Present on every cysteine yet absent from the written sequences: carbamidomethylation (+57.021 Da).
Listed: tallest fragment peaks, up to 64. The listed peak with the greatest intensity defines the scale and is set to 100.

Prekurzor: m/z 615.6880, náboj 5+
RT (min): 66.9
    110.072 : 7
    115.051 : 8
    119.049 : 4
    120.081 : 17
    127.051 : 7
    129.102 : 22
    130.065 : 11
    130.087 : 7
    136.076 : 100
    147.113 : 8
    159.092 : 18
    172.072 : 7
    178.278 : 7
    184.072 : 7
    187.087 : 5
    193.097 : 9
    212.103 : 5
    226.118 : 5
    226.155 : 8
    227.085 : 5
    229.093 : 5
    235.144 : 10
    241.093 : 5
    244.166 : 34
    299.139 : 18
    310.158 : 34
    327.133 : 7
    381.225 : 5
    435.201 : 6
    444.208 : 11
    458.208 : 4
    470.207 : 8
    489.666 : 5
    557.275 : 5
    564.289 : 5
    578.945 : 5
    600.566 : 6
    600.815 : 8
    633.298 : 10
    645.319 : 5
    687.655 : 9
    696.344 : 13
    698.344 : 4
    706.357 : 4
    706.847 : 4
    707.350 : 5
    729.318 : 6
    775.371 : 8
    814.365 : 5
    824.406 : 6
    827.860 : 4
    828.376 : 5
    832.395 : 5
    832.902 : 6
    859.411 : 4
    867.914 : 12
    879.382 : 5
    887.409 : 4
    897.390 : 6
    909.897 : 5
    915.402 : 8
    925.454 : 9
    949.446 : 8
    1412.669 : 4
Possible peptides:
1. TTK[+226.0776]DGWVYYANHTEEKTQWEHPK	probable
Mods: biotinylation on K3 | Intensity explained: 62% | Bond coverage: 15 of 22 | From protein: WW domain-containing oxidoreductase (Wwox, Q91WL8) | Protein positions: 26-48 | Organism: Mus musculus | Observed mass: 3073.404 Da
Fragment ions: 110.072 [imm. H]; 129.102 [y1-H2O]; 130.087 [y1-NH3]; 136.076 [imm. Y]; 147.113 [y1]; 159.092 [imm. W]; 226.155 [y2-H2O]; 244.166 [y2]; 299.139 [int. YY-CO]; 327.133 [int. YY]; 381.225 [y3]; 458.208 [b6 2+]; 470.207 [int. K[+226.0776]D]; 557.275 [b3]; 578.945 [y14 3+]; 633.298 [y15 3+]; 687.655 [y16 3+]; 696.344 [y5]; 706.847 [y11 2+]; 707.350 [y11 2+ M+1]; 729.318 [b5]; 775.371 [y12 2+]; 824.406 [y6]; 832.395 [y13 2+]; 832.902 [y13 2+ M+1]; 867.914 [y14 2+]; 887.409 [a6]; 897.390 [b6-H2O]; 915.402 [b6]; 925.454 [y7]; 949.446 [y15 2+]; 1412.669 [y11]

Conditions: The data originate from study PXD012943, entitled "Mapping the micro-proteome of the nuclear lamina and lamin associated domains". Species of origin: Mus musculus. Digestion was done with trypsin. Acquisition details: instrument LTQ Orbitrap, fragmentation HCD.